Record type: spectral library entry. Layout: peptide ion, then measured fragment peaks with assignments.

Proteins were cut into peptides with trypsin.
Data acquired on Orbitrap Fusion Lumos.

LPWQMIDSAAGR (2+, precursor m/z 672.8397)
1. (120.081, 58)
2. (125.071, 5)
3. (129.102, 16)
4. (136.076, 17)
5. (143.118, 12)
6. (147.113, 9)
7. (159.092, 25) "immonium W"
8. (171.113, 13)
9. (171.149, 7)
10. (175.119, 12) "y1"
11. (183.149, 18) "a2"
12. (186.091, 6)
13. (187.144, 5)
14. (201.123, 7)
15. (211.144, 14) "b2"
16. (213.087, 5)
17. (221.128, 13)
18. (234.145, 9)
19. (249.123, 47)
20. (256.144, 17)
21. (262.086, 10)
22. (270.181, 18)
23. (277.119, 33)
24. (284.139, 24)
25. (315.144, 9)
26. (358.176, 7)
27. (360.155, 9)
28. (364.150, 12)
29. (369.250, 5)
30. (378.166, 9)
31. (397.218, 7)
32. (409.154, 9)
33. (412.198, 18) "int(PWQ)"
34. (445.209, 5)
35. (461.246, 27) "y5"
36. (463.218, 13)
37. (488.319, 6)
38. (494.261, 17)
39. (525.282, 6) "b4"
40. (543.241, 6) "int(PWQM)"
41. (550.746, 5)
42. (559.260, 7) "y10-NH3++"
43. (573.303, 9)
44. (576.273, 23) "y6"
45. (591.313, 100)
46. (607.787, 5) "y11-NH3++"
47. (616.298, 24) "y11++"
48. (689.357, 29) "y7"
49. (704.397, 17)
50. (740.406, 6)
51. (789.421, 6)
52. (819.424, 17)
53. (820.399, 64) "y8"
54. (876.440, 24)
55. (928.521, 10)
56. (930.453, 7) "y9-H2O"
57. (931.431, 19) "y9-NH3"
58. (948.455, 58) "y9"
59. (966.491, 11)
60. (975.508, 22)
61. (1067.539, 18)
62. (1074.574, 11)
63. (1134.533, 52) "y10"
64. (1231.587, 6) "y11"
Probability: 99%

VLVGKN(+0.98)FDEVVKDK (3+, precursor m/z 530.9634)
1. (136.076, 24)
2. (147.113, 33) "y1"
3. (169.134, 11)
4. (173.129, 68)
5. (175.119, 12)
6. (185.165, 100) "a2"
7. (186.124, 25) "int(GK)"
8. (187.087, 12)
9. (199.181, 9)
10. (201.124, 20)
11. (213.160, 43) "b2"
12. (217.137, 13)
13. (227.103, 8)
14. (244.130, 6) "y2-H2O"
15. (249.161, 7)
16. (260.140, 44)
17. (260.198, 13)
18. (262.141, 25) "y2"
19. (288.135, 19)
20. (301.151, 7) "int(GKN(+0.98))"
21. (301.189, 9)
22. (343.199, 6) "int(VKD)"
23. (373.210, 47) "y3-NH3"
24. (383.195, 7)
25. (390.236, 23) "y3"
26. (400.221, 11) "int(VGKN(+0.98))"
27. (421.244, 15)
28. (432.283, 15)
29. (489.304, 24) "y4"
30. (508.288, 13)
31. (563.248, 7)
32. (588.374, 15) "y5"
33. (589.337, 9)
34. (593.831, 10)
35. (602.388, 16)
36. (611.821, 21) "y10++"
37. (631.326, 10) "y11-H2O++"
38. (640.332, 68) "y11++"
39. (658.347, 38)
40. (662.317, 9)
41. (671.351, 10)
42. (680.859, 9) "y12-H2O++"
43. (689.866, 85) "y12++"
44. (699.404, 9) "y6-H2O"
45. (717.418, 19) "y6"
46. (731.428, 18)
47. (739.885, 13)
48. (746.407, 27) "y13++"
49. (773.369, 71)
50. (791.359, 13)
51. (817.421, 22)
52. (832.440, 19) "y7"
53. (833.409, 22)
54. (834.402, 10)
55. (842.465, 23)
56. (848.487, 10)
57. (859.491, 27)
58. (890.429, 14)
59. (948.451, 10)
60. (979.512, 23) "y8"
61. (989.496, 8)
62. (1003.510, 7) "b9"
63. (1094.537, 47) "y9"
64. (1279.652, 13) "y11"
Probability: 99%